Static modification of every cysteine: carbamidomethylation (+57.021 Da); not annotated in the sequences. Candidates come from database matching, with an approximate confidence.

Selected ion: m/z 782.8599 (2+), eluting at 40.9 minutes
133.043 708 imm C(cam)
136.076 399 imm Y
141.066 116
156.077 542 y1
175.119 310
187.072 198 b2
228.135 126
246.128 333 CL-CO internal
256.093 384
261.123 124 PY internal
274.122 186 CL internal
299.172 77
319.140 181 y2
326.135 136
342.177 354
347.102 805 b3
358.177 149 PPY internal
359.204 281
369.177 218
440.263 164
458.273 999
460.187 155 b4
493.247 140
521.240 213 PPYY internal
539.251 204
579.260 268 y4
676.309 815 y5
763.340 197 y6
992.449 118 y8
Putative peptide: GECLITQSPPYYH (99%)
Modified residues: only the fixed ones; Elemental formula: C70H101N17O22S; Precursor mass error: +1.6 ppm; Intensity explained: 61%; Bond coverage: 9 of 12; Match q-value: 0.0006; Protein: Hyaluronan binding protein 2 (HABP2, F6VZ73); Organism: Equus caballus; Precursor neutral mass: 1563.705 Da; Cleavage: one end was not made by the enzyme

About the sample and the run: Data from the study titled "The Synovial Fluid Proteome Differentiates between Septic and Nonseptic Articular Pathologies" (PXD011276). Organism(s): Equus caballus. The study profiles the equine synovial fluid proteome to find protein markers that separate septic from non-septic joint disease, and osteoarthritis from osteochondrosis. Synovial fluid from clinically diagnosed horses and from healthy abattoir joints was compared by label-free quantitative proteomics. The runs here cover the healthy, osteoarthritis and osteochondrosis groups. Conditions of this sample: material: synovial fluid; health: osteochondrosis; extract: ProteoMiner low-abundance protein enrichment, on-bead tryptic digest. Protease for the digest: trypsin. Instrument | Q Exactive.